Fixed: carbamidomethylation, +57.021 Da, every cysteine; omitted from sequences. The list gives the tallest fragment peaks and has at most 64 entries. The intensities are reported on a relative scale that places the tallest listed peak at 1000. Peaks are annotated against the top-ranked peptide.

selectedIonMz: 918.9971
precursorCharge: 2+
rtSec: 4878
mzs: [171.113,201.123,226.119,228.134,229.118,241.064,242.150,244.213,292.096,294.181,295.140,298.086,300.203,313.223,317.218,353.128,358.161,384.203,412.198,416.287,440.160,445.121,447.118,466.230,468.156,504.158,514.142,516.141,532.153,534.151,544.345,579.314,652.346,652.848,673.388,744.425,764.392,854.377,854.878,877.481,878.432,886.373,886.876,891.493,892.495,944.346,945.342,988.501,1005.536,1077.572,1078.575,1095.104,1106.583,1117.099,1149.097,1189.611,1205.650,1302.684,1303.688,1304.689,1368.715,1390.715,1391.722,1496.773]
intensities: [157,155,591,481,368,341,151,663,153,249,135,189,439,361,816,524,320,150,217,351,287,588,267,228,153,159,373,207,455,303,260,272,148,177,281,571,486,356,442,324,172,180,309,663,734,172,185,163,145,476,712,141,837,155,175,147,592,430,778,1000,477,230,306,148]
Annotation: 171.113: b2 | 228.134: b3 | 294.181: y2 | 466.230: y4 | 579.314: y5 | 764.392: y7 | 877.481: y8 | 988.501: y9-NH3 | 1005.536: y9 | 1106.583: y10 | 1205.650: y11 | 1368.715: y12 | 1496.773: y13
Possible peptides:
- LGGLQYVTQLGQLGDFK (confidence 99%)
Modifications: none
Chemical formula: C84H133N21O25
Calculated mass: 1835.9781 Da
Precursor error: +0.8 ppm
Explained intensity: 20%
Cleavages seen: 12 of 16
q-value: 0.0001
From protein: HEAT repeat domain containing protein (EHI_146520, C4MA08)
Protein positions: 150-166
Organism: Entamoeba histolytica
Precursor neutral mass: 1835.980 Da
Order not fixed by the main ion series: L1-G2, G11-Q12, G14-D15, F16-K17

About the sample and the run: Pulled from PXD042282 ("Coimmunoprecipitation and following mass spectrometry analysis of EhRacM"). Organism(s): Entamoeba histolytica HM-1:IMSS. The sample: strain: HM-1:IMSS; material: trophozoites; genotype: empty vector (pEhEx-HA mock); treatment: DSP crosslinking; medium: BIS medium; extract: anti-HA co-immunoprecipitation eluate. The digesting enzyme was trypsin. Instrument = Orbitrap Fusion Lumos.